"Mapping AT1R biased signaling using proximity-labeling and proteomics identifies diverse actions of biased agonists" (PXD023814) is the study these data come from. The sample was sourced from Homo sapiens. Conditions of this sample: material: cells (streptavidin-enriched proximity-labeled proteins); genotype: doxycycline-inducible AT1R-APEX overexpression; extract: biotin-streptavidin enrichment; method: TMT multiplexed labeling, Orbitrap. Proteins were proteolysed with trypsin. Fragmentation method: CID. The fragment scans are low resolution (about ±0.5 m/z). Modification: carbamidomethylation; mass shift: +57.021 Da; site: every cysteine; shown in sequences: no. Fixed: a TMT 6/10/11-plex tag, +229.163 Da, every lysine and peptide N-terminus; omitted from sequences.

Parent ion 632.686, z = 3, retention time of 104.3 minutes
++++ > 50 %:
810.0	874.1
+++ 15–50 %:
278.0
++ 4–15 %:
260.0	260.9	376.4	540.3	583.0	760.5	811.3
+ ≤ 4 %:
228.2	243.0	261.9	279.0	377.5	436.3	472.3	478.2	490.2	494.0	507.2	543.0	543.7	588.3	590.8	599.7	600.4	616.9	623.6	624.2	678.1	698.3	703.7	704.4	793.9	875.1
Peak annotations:
y2 +QM: 278.0
b7++: 494.0
b8++ +V: 543.7
b11++ +LAH: 703.7
b12++ +L: 760.5
b13++ +V: 810.0
b14++ +Q: 874.1
y2-H2O: 260.0
b3-NH3: 540.3
Candidates, best first: {"ITLDAQDVLAHLVQM": "90%"}
Mods: only the fixed ones
Theoretical neutral mass: 1895.0389 Da
Matched intensity: 80%
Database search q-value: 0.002
Protein: Afadin (AFDN, P55196)
Species: Homo sapiens
Specificity: one end was not made by the enzyme